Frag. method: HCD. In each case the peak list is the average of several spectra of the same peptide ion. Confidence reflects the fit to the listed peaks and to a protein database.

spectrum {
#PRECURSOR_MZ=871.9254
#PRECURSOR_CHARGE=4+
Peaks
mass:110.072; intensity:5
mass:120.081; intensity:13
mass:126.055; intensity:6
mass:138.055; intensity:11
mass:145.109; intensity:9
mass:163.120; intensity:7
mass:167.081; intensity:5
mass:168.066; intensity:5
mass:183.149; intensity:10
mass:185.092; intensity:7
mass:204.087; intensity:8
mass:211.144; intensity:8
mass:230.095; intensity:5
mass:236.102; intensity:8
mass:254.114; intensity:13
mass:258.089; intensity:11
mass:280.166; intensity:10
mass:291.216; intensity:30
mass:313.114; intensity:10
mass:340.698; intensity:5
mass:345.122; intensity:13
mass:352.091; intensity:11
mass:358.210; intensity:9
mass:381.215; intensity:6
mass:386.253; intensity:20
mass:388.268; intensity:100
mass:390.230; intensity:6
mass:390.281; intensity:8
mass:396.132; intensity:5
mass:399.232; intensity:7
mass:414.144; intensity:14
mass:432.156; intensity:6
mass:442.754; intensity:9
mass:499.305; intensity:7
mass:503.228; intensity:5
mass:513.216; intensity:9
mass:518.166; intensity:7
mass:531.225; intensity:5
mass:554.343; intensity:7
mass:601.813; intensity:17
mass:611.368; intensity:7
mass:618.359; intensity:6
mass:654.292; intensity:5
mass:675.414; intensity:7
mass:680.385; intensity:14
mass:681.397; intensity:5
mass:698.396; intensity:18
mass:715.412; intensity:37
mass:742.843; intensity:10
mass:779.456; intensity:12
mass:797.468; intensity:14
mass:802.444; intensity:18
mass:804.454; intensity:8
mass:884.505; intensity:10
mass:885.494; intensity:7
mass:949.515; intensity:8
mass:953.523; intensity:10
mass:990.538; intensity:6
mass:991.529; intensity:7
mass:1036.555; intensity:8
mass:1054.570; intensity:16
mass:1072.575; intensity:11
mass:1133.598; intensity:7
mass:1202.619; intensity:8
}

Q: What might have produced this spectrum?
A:
1. (itraq4)-LQPAGSVSSTPLSTPC(cam)SSVPSS(ph)PSFSPTEPK(itraq4) (90%)

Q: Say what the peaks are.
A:
immonium F	120.08
tag ion	145.11
int. PS-H2O	167.08
int. PL-CO	183.15
int. PS	185.09
int. PL	211.14
int. PC(cam)-CO	230.10
int. PC(cam)	258.09
y1	291.22
int. PC(cam)S	345.12
int. PSS(ph)	352.09
y5(2+)	358.21
b2	386.25
y2	388.27
int. PC(cam)SS	432.16
y3-H2O	499.31
int. PC(cam)SSV	531.23
b4	554.34
y10-H3PO4(2+)	601.81
b5	611.37
y4	618.36
b6-H2O	680.39
b6-H2O isotope	681.40
b6	698.40
y5	715.41
y12(2+)	742.84
b7-H2O	779.46
b7	797.47
y6	802.44
b8	884.51
b8 isotope	885.49
y7	949.52
b9-H2O	953.52
y8	1036.56
b10-H2O	1054.57
b10	1072.58
y9	1133.60
y10-H3PO4	1202.62